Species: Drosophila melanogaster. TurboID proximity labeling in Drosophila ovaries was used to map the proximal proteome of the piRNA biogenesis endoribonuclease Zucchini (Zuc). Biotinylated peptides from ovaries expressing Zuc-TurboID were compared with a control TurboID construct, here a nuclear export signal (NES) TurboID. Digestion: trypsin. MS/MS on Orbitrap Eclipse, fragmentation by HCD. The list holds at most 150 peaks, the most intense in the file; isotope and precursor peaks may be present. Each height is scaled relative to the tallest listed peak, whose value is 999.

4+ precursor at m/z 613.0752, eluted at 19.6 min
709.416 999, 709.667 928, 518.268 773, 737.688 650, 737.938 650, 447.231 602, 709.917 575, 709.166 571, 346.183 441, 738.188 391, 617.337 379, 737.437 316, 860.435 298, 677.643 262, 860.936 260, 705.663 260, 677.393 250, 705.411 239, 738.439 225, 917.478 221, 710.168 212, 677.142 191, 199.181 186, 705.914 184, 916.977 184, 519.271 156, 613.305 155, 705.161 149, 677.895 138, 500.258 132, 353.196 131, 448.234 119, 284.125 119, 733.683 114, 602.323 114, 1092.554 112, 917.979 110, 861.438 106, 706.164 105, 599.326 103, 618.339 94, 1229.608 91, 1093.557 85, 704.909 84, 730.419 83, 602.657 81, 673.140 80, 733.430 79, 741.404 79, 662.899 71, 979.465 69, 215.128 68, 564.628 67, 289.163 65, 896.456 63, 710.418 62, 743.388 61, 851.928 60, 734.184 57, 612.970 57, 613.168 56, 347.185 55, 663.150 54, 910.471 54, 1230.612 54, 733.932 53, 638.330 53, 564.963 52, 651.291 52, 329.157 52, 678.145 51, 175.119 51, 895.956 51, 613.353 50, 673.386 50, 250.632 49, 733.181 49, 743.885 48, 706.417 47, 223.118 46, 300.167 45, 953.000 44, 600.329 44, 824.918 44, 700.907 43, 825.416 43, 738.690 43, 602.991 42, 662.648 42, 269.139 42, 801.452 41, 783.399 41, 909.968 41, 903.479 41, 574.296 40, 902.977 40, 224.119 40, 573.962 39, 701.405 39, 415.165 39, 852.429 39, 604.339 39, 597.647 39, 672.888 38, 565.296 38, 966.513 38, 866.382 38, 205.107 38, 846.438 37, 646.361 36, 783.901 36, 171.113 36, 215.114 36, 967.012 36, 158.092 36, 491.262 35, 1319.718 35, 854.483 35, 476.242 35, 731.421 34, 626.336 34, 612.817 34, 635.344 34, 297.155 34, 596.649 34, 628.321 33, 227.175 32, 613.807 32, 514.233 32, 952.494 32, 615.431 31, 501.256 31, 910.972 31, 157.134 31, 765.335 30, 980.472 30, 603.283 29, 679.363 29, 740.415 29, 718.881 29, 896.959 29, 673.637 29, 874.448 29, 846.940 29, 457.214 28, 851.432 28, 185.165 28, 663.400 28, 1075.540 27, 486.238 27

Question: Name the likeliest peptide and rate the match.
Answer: GPEMVHNTLLHKQYAIVATGGGR [confident]

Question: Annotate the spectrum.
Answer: y(1) at 175.12 | y(3) at 289.16 | y(4) at 346.18 | y(5) at 447.23 | y(6) at 518.27 | y(7) at 617.34 | y(8) at 730.42 | y(9) at 801.45 | b(3) at 284.13 | b(4) at 415.17 | b(5) at 514.23 | b(6) at 651.29 | b(7) at 765.34 | b(8) at 866.38 | b(9) at 979.47 | b(10) at 1092.55 | b(11) at 1229.61 | b(13) 2+ at 743.39 | b(14) 2+ at 824.92 | b(15) 2+ at 860.44 | b(15) 3+ at 573.96 | b(16) 2+ at 916.98 | b(17) 2+ at 966.51 | y(1)-NH3 at 158.09 | y(2)-NH3 at 215.11 | y(4)-NH3 at 329.16 | y(6)-H2O at 500.26 | y(6)-H2O 2+ at 250.63 | y(7)-H2O at 599.33 | y(7)-H2O 2+ at 300.17 | y(12)-NH3 2+ at 602.32 | b(15)-H2O 2+ at 851.43 | b(15)-NH3 2+ at 851.93 | a(5) at 486.24 | PEMV internal at 457.21 | KQYA internal at 491.26 | y(4) iso1 at 347.19 | y(5) iso1 at 448.23 | y(6)-H2O iso1 at 501.26 | y(6) iso1 at 519.27 | b(15) 3+ iso1 at 574.30 | y(7)-H2O iso1 at 600.33 | y(7) iso1 at 618.34 | y(8) iso1 at 731.42 | b(13) 2+ iso1 at 743.89 | b(14) 2+ iso1 at 825.42 | b(15)-NH3 2+ iso1 at 852.43 | b(15) 2+ iso1 at 860.94 | b(15) 2+ iso2 at 861.44 | b(16) 2+ iso1 at 917.48 | b(16) 2+ iso2 at 917.98 | b(17) 2+ iso1 at 967.01 | b(9) iso1 at 980.47 | b(10) iso1 at 1093.56 | b(11) iso1 at 1230.61

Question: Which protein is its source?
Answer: Large ribosomal subunit protein uL16m (mRpL16, O46082), residues 86 to 108.